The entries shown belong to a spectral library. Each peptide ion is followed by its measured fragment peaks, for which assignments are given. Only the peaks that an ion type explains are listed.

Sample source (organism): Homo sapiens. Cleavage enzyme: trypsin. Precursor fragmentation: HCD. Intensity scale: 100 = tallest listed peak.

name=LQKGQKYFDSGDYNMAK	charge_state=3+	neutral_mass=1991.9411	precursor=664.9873
m/e, INTENSITY, Annotation
101.07, 10, immonium Q
104.05, 8, immonium M
120.08, 17, immonium F
129.10, 100, y1-H2O+
130.09, 14, y1-NH3+
136.08, 24, immonium Y
147.11, 23, y1+
186.09, 6, internal GQ
200.14, 7, y2-H2O+
201.12, 6, y2-NH3+
214.15, 6, a2+
218.15, 22, y2+
225.12, 19, b2-NH3+
242.15, 50, b2+
257.16, 3, internal QK
314.18, 6, internal QKG
349.19, 7, y3+
423.75, 7, b7++
442.28, 8, internal KGQK
463.23, 3, y4+
497.28, 7, b8++
554.79, 5, b9++
584.61, 5, y15+++
584.94, 9, y15+++ M+1
626.30, 18, y5+
659.32, 3, precursor-NH3+++
719.82, 9, y12++
775.34, 6, y13-NH3++
798.34, 13, y7+
812.36, 29, y14++
822.89, 9, b14++
867.40, 6, y15-H2O++
867.90, 10, y15-NH3++
876.41, 63, y15++
885.38, 34, y8+
931.92, 7, y16-NH3++
1000.41, 30, y9+
1147.47, 18, y10+
1310.55, 10, y11+
Confidence: confident

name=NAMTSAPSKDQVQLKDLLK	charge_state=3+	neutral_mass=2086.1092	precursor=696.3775
m/e, INTENSITY, Annotation
104.05, 38, immonium M
129.10, 25, y1-H2O+
130.09, 13, y1-NH3+
147.11, 18, y1+
158.09, 79, a2+
186.09, 75, b2+
205.10, 2, internal MT-CO
233.10, 9, internal MT
260.20, 8, y2+
289.13, 7, a3+
300.10, 8, b3-NH3+
313.19, 9, internal PSK
317.13, 43, b3+
373.28, 12, y3+
418.18, 12, b4+
428.21, 3, internal PSKD
470.30, 7, y4-H2O+
488.31, 9, y4+
558.24, 5, b6-H2O+
591.00, 2, y16+++
616.40, 5, y5+
634.69, 14, y17+++
655.34, 4, internal PSKDQV
658.36, 7, y18+++
664.40, 2, y11++
690.37, 5, precursor-H2O+++
690.71, 9, precursor-NH3+++
707.92, 5, y12++
729.49, 7, y6+
747.44, 8, y13-H2O++
756.44, 99, y13++
791.96, 26, y14++
835.48, 53, y15++
857.54, 11, y7+
857.92, 4, b16++
877.00, 7, y16-H2O++
886.00, 100, y16++
914.46, 5, b17++
942.52, 10, y17-H2O++
951.52, 52, y17++
956.61, 7, y8+
1084.67, 5, y9+
1199.70, 6, y10+
Confidence: confident

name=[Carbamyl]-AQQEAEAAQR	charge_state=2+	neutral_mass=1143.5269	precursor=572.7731
m/e, INTENSITY, Annotation
101.07, 45, immonium Q
112.09, 10, immonium R-NH3
115.05, 21, b1+
175.12, 57, y1+
243.11, 28, b2+
286.15, 9, y2-NH3+
303.18, 15, y2+
374.21, 29, y3+
442.72, 23, y8-H2O++
445.25, 60, y4+
457.21, 9, internal QQEA
500.21, 12, b4+
506.74, 35, y9-H2O++
645.33, 100, y6+
756.36, 12, y7-H2O+
774.37, 78, y7+
884.42, 13, y8-H2O+
885.41, 27, y8-NH3+
902.43, 73, y8+
1013.47, 11, y9-NH3+
Confidence: confident